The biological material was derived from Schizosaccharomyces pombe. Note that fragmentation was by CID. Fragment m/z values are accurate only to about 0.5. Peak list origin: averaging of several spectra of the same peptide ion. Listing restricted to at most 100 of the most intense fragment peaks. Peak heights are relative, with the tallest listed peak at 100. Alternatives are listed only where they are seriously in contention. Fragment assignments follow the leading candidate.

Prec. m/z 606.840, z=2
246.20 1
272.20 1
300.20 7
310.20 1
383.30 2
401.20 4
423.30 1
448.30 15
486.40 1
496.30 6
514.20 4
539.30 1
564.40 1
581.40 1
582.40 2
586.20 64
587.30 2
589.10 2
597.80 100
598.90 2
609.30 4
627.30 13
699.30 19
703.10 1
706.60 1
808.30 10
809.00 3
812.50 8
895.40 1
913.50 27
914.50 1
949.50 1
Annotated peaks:
597.80 → parent-H2O^2+
586.20 → y5
913.50 → y8
699.30 → y6
448.30 → y8-H2O^2+
627.30 → b5
812.50 → y7
300.20 → b2
496.30 → b4-H2O
609.30 → b5-H2O
514.20 → b4
401.20 → b3
587.30 → y5 iso1
914.50 → y8 iso1
949.50 → b8-H2O
Proposed peptides:
1) LWTLLPNEAR (99%)
Modified residues: none | Share of listed intensity explained: 89% | Bonds covered: 4 of 9 | Organism: Schizosaccharomyces pombe | Order not fixed by the main ion series: L1-W2, P6-R10